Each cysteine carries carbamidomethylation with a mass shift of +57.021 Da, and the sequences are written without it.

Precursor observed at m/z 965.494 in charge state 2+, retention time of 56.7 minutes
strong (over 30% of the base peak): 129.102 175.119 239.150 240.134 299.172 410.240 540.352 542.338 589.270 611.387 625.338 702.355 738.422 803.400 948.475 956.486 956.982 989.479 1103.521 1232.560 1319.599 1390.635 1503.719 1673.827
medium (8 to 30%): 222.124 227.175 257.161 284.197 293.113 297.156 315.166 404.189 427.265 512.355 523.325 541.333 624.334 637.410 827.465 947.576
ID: KQGLLASENWTLGQNDR
Certainty: 0.99
Calculated mass: 1928.9704 Da
Intensity explained: 77%
Protein match: Unconventional myosin-VIIb (MYO7B, Q6PIF6)
Species: Homo sapiens
Residues whose order the peaks leave open: K1-Q2, G3-L4, G13-Q14, N15-D16
Peak labels:
175.119,y1
227.175,LL internal
239.150,b2-H2O
240.134,b2-NH3
257.161,b2
284.197,GLL internal
297.156,b3-NH3
299.172,QGL internal
404.189,y3
410.240,b4-NH3
427.265,b4
512.355,a5
523.325,b5-NH3
540.352,b5
589.270,y5
611.387,b6
702.355,y6
803.400,y7
827.465,b8
956.486,prec-H2O++
956.982,prec-NH3++
989.479,y8
1103.521,y9
1232.560,y10
1319.599,y11
1390.635,y12
1503.719,y13
1673.827,y15

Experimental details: Species: Homo sapiens. Recorded for this sample: material: kidney tissue; method: LC-MS/MS, Q Exactive HF. The protease used was trypsin. The method of fragmentation was HCD.